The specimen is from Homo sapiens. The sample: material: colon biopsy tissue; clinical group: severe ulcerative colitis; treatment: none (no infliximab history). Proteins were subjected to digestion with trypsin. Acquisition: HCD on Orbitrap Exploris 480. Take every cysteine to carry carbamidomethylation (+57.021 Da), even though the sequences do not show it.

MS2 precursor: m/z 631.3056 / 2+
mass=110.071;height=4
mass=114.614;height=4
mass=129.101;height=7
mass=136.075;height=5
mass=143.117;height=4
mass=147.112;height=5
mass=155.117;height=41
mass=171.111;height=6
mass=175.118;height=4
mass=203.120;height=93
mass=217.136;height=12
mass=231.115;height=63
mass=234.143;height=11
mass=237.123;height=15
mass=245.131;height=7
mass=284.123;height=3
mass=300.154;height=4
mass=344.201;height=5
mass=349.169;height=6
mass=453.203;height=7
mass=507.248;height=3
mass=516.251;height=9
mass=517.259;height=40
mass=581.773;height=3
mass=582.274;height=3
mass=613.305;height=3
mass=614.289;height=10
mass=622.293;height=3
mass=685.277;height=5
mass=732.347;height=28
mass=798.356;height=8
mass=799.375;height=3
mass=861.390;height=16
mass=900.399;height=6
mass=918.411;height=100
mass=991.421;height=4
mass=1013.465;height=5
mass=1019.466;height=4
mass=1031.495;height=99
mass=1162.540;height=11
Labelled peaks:
147.11 y1 +K
234.14 y2 +S
349.17 y3 +D
517.26 y5 +PA
732.35 y7 +TN
861.39 y8 +E
918.41 y9 +G
1031.50 y10 +L
516.25 y10²⁺
1162.54 y11 +M
581.77 y11²⁺
231.12 b2 +VM
344.20 b3 +L
129.10 y1-H2O
900.40 y9-H2O
507.25 y10-H2O²⁺
613.31 b6-H2O
203.12 a2
622.29 precursor-H2O²⁺
143.12 int. LG-CO
171.11 int. LG
217.14 int. ML-CO
245.13 int. ML
284.12 int. PAD
300.15 int. LGE
582.27 y11²⁺+i
Match: VMLGETNPADSK
P(correct): 99%
Next best: none found
Intensity explained: 82% | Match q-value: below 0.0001 | Measured neutral mass: 1260.597 Da | Residues whose order the peaks leave open: T6-N7, P8-A9